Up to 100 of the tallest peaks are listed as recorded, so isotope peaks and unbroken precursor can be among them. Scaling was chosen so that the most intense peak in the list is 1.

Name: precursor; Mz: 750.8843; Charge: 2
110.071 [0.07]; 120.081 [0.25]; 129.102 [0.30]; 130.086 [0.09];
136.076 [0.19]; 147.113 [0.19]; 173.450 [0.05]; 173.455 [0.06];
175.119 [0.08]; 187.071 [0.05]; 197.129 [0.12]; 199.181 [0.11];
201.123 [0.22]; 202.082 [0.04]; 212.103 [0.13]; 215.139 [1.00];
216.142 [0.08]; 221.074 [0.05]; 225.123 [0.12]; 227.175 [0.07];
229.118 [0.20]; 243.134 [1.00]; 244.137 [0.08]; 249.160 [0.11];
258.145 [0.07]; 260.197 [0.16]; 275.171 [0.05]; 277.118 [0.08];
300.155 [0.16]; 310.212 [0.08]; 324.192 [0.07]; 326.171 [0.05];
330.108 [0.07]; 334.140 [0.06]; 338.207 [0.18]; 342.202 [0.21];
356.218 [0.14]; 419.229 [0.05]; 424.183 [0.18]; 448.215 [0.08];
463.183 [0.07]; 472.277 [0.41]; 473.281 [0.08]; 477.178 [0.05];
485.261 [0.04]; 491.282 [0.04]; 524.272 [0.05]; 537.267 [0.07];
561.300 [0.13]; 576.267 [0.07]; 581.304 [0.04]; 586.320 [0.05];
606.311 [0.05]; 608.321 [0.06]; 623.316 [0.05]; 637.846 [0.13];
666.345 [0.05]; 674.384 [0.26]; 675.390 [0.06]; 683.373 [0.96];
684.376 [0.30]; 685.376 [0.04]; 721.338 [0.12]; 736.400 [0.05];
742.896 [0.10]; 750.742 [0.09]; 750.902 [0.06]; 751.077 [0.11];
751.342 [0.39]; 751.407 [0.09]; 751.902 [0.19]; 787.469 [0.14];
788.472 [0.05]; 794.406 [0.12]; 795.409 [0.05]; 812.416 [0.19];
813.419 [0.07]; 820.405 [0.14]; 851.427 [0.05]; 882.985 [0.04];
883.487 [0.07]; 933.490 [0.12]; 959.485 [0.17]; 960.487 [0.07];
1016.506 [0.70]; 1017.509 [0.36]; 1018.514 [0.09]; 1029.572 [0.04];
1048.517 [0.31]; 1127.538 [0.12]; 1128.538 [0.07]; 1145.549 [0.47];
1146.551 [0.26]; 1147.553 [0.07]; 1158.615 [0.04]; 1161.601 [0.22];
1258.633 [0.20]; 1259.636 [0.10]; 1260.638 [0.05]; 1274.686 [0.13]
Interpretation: EIIEGFEPNPDIK [near certain]
Modified residues: none; Chemical formula: C68H105N15O23; Monoisotopic mass: 1499.7508 Da; Error: +2.2 ppm; Bonds covered: 10 of 12; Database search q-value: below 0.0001; From protein: DEAD-box ATP-dependent RNA helicase RhpA (rhlE3, A0AA86AQA9); Protein positions: 370-382; Species: Sulfurospirillum multivorans; Measured neutral mass: 1499.754 Da; Order not shown by the fragments: E1-I2, P10-D11
Identified fragments: 120.08 imm(F), 129.10 y1-H2O, 130.09 y1-NH3, 147.11 y1, 187.07 internal-EG, 199.18 internal-II-CO, 201.12 internal-DI-CO, 212.10 internal-PN, 215.14 a2, 216.14 a2 iso1, 225.12 b2-H2O, 227.18 internal-II, 229.12 internal-DI, 243.13 b2, 244.14 b2 iso1, 260.20 y2, 277.12 internal-FE, 300.16 internal-IEG, 326.17 internal-PDI, 334.14 internal-EGF, 338.21 b3-H2O, 356.22 b3, 424.18 internal-PNPD, 463.18 internal-EGFE, 472.28 y4, 473.28 y4 iso1, 485.26 b4, 524.27 b5-H2O, 537.27 internal-PNPDI, 586.32 y5, 666.35 y6-NH3, 683.37 y6, 684.38 y6 iso1, 685.38 y6 iso2, 794.41 y7-H2O, 795.41 y7-H2O iso1, 812.42 y7, 813.42 y7 iso1, 959.49 y8, 960.49 y8 iso1, 1016.51 y9, 1017.51 y9 iso1, 1018.51 y9 iso2, 1127.54 y10-H2O, 1128.54 y10-H2O iso1, 1145.55 y10, 1146.55 y10 iso1, 1147.55 y10 iso2, 1258.63 y11, 1259.64 y11 iso1, 1260.64 y11 iso2

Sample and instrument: The study's record names Sulfurospirillum multivorans and Sulfurospirillum cavolei NBRC 109482. Experimental condition: material: cells; extract: crude extract, short SDS gel cleanup. The digestion used trypsin. Measured on Orbitrap Fusion (HCD).